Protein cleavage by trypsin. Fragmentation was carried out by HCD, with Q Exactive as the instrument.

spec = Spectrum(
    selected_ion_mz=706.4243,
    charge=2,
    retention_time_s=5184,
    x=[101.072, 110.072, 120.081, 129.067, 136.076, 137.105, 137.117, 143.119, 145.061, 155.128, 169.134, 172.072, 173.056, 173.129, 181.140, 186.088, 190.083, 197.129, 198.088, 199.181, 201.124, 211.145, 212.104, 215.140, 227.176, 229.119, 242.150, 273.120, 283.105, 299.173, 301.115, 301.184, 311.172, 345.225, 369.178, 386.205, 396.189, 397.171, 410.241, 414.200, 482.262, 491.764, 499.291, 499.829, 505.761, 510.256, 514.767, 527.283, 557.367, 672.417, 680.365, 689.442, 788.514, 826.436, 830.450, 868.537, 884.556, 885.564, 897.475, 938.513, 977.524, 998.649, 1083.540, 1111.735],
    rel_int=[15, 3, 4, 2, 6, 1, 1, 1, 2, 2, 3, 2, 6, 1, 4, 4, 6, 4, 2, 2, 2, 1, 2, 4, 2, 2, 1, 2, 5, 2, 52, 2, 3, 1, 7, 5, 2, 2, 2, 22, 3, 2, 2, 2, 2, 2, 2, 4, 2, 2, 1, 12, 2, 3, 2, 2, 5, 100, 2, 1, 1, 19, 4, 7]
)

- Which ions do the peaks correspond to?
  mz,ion
101.072,Imm-Q
145.061,a2
169.134,internal-PV-CO
173.056,b2
181.140,y1
186.088,internal-GQ
197.129,internal-PV
199.181,internal-IL-CO
211.145,internal-LP
212.104,internal-PN
227.176,internal-IL
242.150,internal-QI
273.120,a3
283.105,b3-H2O
299.173,internal-GQI
301.115,b3
311.172,internal-VPN
345.225,y6++
386.205,a4
396.189,b4-H2O
397.171,b4-NH3
410.241,internal-VPNV
414.200,b4
499.291,a5
499.829,y9++
510.256,b5-NH3
527.283,b5
672.417,y6-NH3
689.442,y6
788.514,y7
868.537,y8-NH3
885.564,y8
998.649,y9
1111.735,y10

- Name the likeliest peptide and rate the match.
  DGQILPVPNVVVR(+6)
Conf.: 99%
Runners-up: -

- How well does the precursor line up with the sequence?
  m/z calculated: 706.4218. Resulting error: +3.6 ppm.

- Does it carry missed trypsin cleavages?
  Count: 0.